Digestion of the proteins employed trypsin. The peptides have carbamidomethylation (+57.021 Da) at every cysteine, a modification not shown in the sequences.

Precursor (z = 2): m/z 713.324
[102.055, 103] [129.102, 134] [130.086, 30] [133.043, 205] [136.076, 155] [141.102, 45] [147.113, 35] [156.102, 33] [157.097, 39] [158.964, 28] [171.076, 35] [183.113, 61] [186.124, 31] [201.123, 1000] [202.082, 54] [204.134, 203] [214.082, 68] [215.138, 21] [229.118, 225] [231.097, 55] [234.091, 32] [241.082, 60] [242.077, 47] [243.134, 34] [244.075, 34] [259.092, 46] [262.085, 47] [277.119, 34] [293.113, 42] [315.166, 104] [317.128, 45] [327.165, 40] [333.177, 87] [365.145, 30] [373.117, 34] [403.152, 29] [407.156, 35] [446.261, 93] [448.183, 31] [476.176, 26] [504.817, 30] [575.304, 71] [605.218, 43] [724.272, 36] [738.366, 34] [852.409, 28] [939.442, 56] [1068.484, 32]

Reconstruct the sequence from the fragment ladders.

The precursor at m/z 713.324 with charge 2+ has a neutral mass of 1424.633 Da.

y-ion series, C-terminus onward, starting at 19.018 (water plus a proton):
y1 147.113: +128.095 = K
y2 204.134: +57.021 = G
y3 333.177: +129.043 = E
y4 446.261: +113.084 = L/I
y5 575.304: +129.043 = E
y6 738.366: +163.062 = Y
y7 852.409: +114.043 = N
y8 939.442: +87.033 = S
y9 1068.484: +129.042 = E
Beyond the last y ion, up to the whole peptide (MH+): 357.16 = an unread stretch

Partial sequence: <357.16>ESNYELEGK. Read L as L or I.

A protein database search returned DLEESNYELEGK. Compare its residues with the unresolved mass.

357.16 Da is DLE, whose residues add up to 357.154.
The whole peptide comes to 1424.631 Da, against 1424.633 measured.

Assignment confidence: 0.99
Peak identities:
147.113  y1
204.134  y2
333.177  y3
446.261  y4
575.304  y5
738.366  y6
852.409  y7
939.442  y8
1068.484  y9
229.118  b2
129.102  y1-H2O
130.086  y1-NH3
186.124  y2-H2O
315.166  y3-H2O
201.123  a2
202.082  internal SN
215.138  internal LE-CO
231.097  internal EE-CO
241.082  internal EE-H2O
243.134  internal LE
259.092  internal EE
293.113  internal YE
365.145  internal SNY
407.156  internal NYE
102.055  immonium E
136.076  immonium Y